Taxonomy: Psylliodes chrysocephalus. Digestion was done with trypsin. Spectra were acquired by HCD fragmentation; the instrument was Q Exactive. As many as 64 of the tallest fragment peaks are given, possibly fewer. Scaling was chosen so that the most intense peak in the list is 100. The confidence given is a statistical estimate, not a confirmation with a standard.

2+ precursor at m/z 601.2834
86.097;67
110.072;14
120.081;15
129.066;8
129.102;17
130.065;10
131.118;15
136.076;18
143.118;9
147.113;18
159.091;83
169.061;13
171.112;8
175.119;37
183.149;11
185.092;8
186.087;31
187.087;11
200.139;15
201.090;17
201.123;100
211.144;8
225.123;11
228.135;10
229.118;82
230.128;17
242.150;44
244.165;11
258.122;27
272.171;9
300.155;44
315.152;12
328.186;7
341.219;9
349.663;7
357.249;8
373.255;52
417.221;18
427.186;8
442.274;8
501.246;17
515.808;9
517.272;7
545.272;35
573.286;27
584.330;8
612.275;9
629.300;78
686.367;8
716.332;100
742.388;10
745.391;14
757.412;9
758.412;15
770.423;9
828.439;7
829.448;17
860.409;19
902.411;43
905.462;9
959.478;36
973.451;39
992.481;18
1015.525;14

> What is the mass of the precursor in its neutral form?
Applying (m/z − 1.00728) × 2 yields 1200.552 Da.

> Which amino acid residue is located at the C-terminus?
R, that is, arginine.

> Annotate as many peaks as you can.
175.119  y1 +R
417.221  y3 +NQ
629.300  y5 +PD
315.152  y5++
716.332  y6 +S
902.411  y7 +W
973.451  y8 +A
229.118  b2 +DI
300.155  b3 +A
612.275  y5-NH3
349.663  y6-H2O++
201.123  a2
185.092  internal SP
230.128  internal AW-CO
258.122  internal AW
86.097  imm. L/I
159.091  imm. W

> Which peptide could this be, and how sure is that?
DIAWSPDNQR (0.99)

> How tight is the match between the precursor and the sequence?
Taking 601.2835 as the calculated m/z, the error equals -0.1 ppm.

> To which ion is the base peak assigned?
Ion: y6. m/z: 716.332. Corresponds to the last 6 residues (SPDNQR), charge 1+.

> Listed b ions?
b2 and b3.